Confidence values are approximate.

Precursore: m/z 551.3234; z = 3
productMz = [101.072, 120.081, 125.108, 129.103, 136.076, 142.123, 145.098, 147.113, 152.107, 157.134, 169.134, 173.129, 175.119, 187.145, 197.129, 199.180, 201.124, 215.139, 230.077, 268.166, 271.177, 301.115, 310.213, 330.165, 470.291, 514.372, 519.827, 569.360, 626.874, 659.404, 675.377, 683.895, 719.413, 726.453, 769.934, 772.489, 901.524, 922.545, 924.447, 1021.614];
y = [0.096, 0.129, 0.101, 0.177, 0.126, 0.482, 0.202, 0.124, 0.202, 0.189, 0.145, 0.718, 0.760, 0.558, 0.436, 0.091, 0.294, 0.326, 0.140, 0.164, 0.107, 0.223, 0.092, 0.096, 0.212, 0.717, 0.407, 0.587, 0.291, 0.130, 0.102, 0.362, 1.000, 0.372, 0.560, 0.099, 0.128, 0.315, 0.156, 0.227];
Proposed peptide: LTANDVVGRPDLLLR - almost certain
Error: +4.0 ppm
Intensity explained: 68%
Cleavages seen: 10 of 14
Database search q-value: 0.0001
Source protein: Multifunctional protein pyr-3 (pyr-3, Q7S8A6)
Protein positions: 901-915
Protein's organism: Neurospora crassa
Order not fixed by the main ion series: G8-R9, P10-D11
Peaks accounted for:
719.413 y13^2
175.119 y1
514.372 y4
569.360 y10^2
769.934 y14^2
187.145 a2
197.129 b2-H2O
519.827 y9^2
726.453 y6
683.895 y12^2
215.139 b2
922.545 y8-NH3
626.874 y11^2
1021.614 y9-NH3
301.115 internal AND
470.291 y8^2
268.166 b3-H2O
230.077 internal ND
271.177 y2-NH3
675.377 y12-NH3^2

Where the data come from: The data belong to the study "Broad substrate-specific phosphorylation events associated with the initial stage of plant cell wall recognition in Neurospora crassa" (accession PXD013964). Sampled organism(s): Neurospora crassa. Sample details: strain: FGSC 2489; genotype: wild type; medium: Vogel's salts, pre-grown on 2% sucrose; treatment: D-xylose; dose: 2 mM; time: 2 minute. The sample was digested using trypsin. MS instrument: Q Exactive.